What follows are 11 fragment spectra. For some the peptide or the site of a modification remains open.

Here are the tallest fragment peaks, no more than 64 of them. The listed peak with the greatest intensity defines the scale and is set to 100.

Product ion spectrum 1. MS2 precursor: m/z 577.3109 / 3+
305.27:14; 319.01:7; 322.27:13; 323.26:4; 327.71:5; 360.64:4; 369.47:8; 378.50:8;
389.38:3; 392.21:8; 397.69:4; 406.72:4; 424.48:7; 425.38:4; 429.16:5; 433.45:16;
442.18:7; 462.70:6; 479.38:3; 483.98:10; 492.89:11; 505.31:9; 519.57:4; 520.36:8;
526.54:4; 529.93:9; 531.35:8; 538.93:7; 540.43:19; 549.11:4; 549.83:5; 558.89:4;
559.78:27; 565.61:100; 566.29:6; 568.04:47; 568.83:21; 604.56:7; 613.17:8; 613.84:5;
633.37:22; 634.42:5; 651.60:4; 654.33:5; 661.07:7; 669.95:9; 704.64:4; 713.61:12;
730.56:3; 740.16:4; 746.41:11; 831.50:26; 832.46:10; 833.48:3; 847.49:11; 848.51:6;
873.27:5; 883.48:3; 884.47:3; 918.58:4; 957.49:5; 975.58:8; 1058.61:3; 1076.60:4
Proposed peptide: TGRNPQTGATIQISASK - high, 99%
Fragment annotation: 633.37 y6; 540.43 b11-18^2; 433.45 b9-18^2; 305.27 y3; 713.61 b14^2; 746.41 y7; 847.49 y8; 492.89 b10^2; 483.98 b10-18^2; 529.93 y11-18^2; 669.95 b13^2; 505.31 y5; 378.50 b7^2; 975.58 y10; 392.21 y4; 538.93 y11^2; 848.51 y8+i; 429.16 b4; 327.71 b6^2; 654.33 b6; 634.42 y6+i; 1076.60 y11; 406.72 b8^2; 918.58 y9; 1058.61 y11-18; 883.48 b9

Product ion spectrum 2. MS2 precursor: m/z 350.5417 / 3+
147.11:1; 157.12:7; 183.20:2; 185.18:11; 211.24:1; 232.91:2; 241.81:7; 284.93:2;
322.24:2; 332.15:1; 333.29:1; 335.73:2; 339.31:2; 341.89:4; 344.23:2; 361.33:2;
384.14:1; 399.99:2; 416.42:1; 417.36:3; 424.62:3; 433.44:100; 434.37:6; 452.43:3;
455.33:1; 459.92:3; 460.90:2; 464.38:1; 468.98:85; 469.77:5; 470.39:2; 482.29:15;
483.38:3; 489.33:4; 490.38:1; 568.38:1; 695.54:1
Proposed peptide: IAGINVPTHK - high, 99%
Fragment annotation: 433.44 y8^2; 468.98 y9^2; 482.29 y4; 185.18 b2; 157.12 a2; 241.81 y4^2; 483.38 y4+i; 459.92 y9-18^2; 452.43 b9^2; 339.31 y6-18^2

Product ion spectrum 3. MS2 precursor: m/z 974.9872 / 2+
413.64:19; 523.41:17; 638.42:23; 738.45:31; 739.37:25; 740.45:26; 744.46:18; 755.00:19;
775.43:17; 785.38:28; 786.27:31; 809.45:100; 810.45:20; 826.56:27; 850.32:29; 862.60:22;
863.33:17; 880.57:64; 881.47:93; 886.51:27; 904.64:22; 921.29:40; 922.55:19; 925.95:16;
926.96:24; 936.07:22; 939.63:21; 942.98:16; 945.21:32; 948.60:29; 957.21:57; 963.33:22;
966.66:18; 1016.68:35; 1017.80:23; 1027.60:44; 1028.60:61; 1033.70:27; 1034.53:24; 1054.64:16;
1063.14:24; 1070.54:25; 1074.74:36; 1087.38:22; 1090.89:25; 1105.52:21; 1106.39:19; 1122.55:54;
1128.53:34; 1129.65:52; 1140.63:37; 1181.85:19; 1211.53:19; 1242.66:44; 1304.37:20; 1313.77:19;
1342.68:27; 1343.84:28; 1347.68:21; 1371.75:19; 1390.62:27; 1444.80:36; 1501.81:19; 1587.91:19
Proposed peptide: FTLSGTTLTFAATDFEAR - fairly high, 90%
Fragment annotation: 809.45 y7; 880.57 y8; 1122.55 b11-18; 1027.60 y9; 1140.63 b11; 1128.53 y10; 738.45 y6; 1343.84 y12+i; 1342.68 y12; 810.45 y7+i; 922.55 b9; 1587.91 y15

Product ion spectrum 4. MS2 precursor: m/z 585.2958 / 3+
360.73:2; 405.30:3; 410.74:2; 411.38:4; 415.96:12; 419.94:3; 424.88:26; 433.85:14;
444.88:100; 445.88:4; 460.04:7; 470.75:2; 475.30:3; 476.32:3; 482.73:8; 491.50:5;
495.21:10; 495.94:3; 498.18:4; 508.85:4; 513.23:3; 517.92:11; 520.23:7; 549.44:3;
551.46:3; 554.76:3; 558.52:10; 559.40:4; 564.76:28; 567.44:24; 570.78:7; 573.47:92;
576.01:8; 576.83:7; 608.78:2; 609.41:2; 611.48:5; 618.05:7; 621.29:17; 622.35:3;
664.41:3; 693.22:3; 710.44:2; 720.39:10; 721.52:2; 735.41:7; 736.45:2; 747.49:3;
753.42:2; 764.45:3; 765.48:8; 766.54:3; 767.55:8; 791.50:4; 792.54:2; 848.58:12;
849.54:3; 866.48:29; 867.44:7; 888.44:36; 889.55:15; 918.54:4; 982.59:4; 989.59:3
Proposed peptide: AGHDAVLTTPAVTDNGSK - high, 99%
Fragment annotation: 444.88 y9^2; 888.44 y9; 866.48 b9; 424.88 b9-18^2; 567.44 b12^2; 621.29 y6; 889.55 y9+i; 433.85 b9^2; 517.92 b11^2; 720.39 y7; 558.52 b12-18^2; 495.21 y10^2; 765.48 b8; 867.44 b9+i; 520.23 y5; 791.50 y8; 664.41 b7; 622.35 y6+i; 405.30 y4; 989.59 y10; 766.54 b8+i; 792.54 y8+i; 721.52 y7+i

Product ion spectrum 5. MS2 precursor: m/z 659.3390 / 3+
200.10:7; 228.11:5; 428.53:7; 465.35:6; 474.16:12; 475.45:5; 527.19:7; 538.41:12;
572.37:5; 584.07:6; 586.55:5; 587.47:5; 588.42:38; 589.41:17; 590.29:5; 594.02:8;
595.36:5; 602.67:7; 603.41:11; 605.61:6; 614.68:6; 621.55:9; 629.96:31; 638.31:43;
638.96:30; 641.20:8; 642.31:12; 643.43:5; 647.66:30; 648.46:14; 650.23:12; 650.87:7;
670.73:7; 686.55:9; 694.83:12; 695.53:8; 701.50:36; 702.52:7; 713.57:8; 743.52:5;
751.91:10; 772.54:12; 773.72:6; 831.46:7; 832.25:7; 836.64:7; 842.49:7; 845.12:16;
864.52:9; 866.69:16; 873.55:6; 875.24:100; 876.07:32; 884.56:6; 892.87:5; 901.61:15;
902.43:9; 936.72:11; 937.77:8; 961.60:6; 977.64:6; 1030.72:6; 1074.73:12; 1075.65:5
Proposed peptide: NLSNQNKFEEAINWLR - high, 99%
Fragment annotation: 875.24 y14^2; 638.31 b11^2; 588.42 y4; 701.50 y5; 845.12 b14^2; 901.61 y7; 538.41 b9^2; 694.83 b12^2; 474.16 b8^2 or y11^3; 772.54 y6; 751.91 b13^2; 621.55 y15^3; 902.43 y7+i; 594.02 b10-18^2; 831.46 y13^2; 702.52 y5+i; 884.56 y7-17; 1030.72 y8; 773.72 y6+i; 228.11 b2

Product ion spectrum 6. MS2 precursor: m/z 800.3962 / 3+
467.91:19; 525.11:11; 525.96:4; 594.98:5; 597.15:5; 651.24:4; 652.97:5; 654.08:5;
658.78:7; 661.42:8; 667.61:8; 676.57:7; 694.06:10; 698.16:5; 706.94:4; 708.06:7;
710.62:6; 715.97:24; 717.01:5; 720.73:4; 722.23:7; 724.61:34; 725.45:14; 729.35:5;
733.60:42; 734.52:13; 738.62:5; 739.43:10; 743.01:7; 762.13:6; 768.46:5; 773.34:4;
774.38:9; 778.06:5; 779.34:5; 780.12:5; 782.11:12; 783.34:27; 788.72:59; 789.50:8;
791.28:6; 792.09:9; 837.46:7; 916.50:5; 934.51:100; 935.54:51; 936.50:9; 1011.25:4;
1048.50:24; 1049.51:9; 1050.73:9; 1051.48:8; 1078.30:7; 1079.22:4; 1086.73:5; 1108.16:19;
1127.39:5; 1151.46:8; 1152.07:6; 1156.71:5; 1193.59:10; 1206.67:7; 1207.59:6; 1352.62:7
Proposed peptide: VKVGNTSDNYDGTNPDFTITLK - fairly high, 90%
Fragment annotation: 934.51 y8; 935.54 y8+i; 733.60 b14^2; 724.61 b14-18^2; 783.34 b8-18; 1048.50 y9; 467.91 y8^2; 782.11 b15^2; 525.11 y9^2; 1193.59 b11; 1049.51 y9+i; 661.42 y12^2; 1206.67 y11; 743.01 y13^2; 837.46 y7; 1207.59 y11+i; 1086.73 y20^2; 916.50 y8-18

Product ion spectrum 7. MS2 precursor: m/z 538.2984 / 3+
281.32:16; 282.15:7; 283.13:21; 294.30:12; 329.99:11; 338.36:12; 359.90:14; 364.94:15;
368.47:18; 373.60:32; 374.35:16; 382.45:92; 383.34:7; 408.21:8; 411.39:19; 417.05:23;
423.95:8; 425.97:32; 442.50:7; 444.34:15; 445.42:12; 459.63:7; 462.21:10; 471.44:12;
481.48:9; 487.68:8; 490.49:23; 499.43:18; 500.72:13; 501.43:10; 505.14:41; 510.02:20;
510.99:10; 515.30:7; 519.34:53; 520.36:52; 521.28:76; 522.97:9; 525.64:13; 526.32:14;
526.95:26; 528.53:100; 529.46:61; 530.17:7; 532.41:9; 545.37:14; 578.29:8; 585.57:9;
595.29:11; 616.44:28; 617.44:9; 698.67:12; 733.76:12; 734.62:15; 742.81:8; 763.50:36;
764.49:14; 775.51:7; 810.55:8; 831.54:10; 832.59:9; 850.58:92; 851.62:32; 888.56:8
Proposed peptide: KHSQNPASFATILAK - high, 99%
Fragment annotation: 382.45 y7^2 or b7^2; 850.58 y8; 763.50 y7; 851.62 y8+i; 425.97 y8^2 or b8^2; 616.44 y6; 510.02 y10^2; 499.43 b9^2; 444.34 y4; 764.49 y7+i; 545.37 y5; 698.67 b13^2; 595.29 b5; 617.44 y6+i; 532.41 precursor-18^3; 585.57 b11^2; 578.29 b5-17

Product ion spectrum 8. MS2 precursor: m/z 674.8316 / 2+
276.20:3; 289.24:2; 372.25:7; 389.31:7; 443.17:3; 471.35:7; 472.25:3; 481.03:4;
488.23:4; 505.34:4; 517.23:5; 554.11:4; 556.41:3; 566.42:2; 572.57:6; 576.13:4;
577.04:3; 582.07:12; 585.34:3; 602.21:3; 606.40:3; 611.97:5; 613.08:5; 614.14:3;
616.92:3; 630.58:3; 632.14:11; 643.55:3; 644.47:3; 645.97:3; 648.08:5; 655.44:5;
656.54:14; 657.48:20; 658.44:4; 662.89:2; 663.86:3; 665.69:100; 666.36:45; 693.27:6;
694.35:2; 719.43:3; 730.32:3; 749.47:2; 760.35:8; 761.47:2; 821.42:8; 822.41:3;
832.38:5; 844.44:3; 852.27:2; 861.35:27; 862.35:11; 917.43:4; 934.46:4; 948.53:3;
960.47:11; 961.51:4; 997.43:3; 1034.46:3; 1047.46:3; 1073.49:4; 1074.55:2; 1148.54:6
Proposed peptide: QFIVTQDGNNGR - high, 98%
Fragment annotation: 665.69 precursor-18^2; 861.35 y8; 862.35 y8+i; 632.14 y6; 960.47 y9; 760.35 y7; 389.31 b3; 372.25 b3-17; 832.38 b7; 517.23 y5; 488.23 b4; 1073.49 y10; 961.51 y9+i; 443.17 y4-17; 276.20 b2; 761.47 y7+i; 1074.55 y10+i

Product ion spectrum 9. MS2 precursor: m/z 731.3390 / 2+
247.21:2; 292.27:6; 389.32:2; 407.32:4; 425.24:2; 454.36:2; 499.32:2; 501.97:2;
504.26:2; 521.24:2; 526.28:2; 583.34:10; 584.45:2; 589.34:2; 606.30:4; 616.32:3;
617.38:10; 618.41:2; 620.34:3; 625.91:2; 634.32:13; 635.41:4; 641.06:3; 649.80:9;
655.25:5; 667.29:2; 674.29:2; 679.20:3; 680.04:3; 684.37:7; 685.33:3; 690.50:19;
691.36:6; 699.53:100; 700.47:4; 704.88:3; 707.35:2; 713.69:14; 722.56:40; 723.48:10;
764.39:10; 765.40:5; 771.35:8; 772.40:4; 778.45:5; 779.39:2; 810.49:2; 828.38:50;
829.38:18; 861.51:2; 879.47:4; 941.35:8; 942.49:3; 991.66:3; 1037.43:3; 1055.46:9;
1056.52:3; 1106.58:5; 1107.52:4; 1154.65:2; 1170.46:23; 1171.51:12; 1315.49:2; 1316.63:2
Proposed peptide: YKDNLGSTGTMM[+15.9949]K - low, 50%; YKDNLGSTGTM[+15.9949]MK - low, 50%
The doubt is over which residue is modified.
Fragment annotation for the first candidate: 828.38 y8; 722.56 precursor-18^2; 1170.46 y11; 829.38 y8+i; 634.32 b5; 1171.51 y11+i; 617.38 b5-17; 583.34 y5; 1055.46 y10; 649.80 y12^2; 771.35 y7; 941.35 y9; 684.37 y6; 292.27 b2; 778.45 b7; 606.30 a5; 635.41 b5+i; 772.40 y7+i; 879.47 b8; 616.32 b5-18; 1056.52 y10+i; 942.49 y9+i; 685.33 y6+i; 1315.49 b12; 504.26 b4-17; 861.51 b8-18; 1316.63 b12+i; 521.24 b4; 425.24 y3; 618.41 b5-17+i; 674.29 b6-17; 584.45 y5+i; 526.28 y4; 779.39 b7+i

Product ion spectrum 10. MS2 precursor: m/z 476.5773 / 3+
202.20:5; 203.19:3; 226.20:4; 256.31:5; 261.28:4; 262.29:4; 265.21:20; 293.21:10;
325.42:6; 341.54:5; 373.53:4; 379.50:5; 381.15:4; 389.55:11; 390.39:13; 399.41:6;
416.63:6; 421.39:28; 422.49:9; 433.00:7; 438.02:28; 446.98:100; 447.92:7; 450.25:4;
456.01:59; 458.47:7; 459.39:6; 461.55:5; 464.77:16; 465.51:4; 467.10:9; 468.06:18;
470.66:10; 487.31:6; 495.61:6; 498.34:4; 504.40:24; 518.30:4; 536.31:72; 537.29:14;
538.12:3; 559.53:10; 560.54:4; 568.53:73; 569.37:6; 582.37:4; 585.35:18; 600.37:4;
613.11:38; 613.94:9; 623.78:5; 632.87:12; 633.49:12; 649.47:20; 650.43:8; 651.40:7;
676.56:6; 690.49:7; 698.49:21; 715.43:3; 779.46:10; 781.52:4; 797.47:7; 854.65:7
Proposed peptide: YEKDDKLDFVR - high, 99%
Fragment annotation: 446.98 y7^2 or b7^2; 568.53 y9^2; 536.31 b4 or y4; 438.02 b7-18^2 or y7-18^2; 421.39 y3; 504.40 y8^2 or b8^2; 649.47 y5; 265.21 a2; 390.39 b6^2; 632.87 y10^2; 389.55 y6^2; 293.21 b2; 470.66 precursor-18^3; 559.53 y9-18^2; 779.46 b6; 422.49 y3+i; 650.43 y5+i; 325.42 y5^2; 256.31 y2-18

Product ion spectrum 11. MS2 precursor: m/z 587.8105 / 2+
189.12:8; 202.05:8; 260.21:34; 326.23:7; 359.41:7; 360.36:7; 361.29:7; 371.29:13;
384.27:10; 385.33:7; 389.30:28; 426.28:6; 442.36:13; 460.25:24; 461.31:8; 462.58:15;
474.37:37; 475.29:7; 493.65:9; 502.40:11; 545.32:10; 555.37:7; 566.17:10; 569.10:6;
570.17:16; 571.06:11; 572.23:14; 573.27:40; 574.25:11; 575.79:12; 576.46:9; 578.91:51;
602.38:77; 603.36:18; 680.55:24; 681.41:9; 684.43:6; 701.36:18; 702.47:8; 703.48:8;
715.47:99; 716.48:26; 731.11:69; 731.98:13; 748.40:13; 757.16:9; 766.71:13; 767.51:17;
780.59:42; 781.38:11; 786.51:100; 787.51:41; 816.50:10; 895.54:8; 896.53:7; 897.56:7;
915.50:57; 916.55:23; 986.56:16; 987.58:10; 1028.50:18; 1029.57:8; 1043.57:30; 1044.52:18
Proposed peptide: MGAEAIQDVLK - high, 99%
Fragment annotation: 786.51 y7; 715.47 y6; 602.38 y5; 915.50 y8; 578.91 precursor-18^2; 787.51 y7+i; 573.27 b6; 474.37 y4; 260.21 y2; 1043.57 y10; 389.30 b4; 716.48 y6+i; 460.25 b5; 916.55 y8+i; 1028.50 b10; 701.36 b7; 603.36 y5+i; 1044.52 y10+i; 986.56 y9; 574.25 b6+i; 816.50 b8; 987.58 y9+i; 545.32 a6; 1029.57 b10+i; 702.47 b7+i; 189.12 b2; 461.31 b5+i; 555.37 b6-18; 359.41 y3; 475.29 y4+i; 684.43 b7-17

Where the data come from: The study covers Bathymodiolus thermophilus and Bathymodiolus azoricus. Recorded for this sample: material: gill tissue. Digestion protease: trypsin. MS2 resolution: low (0.5 m/z tolerance).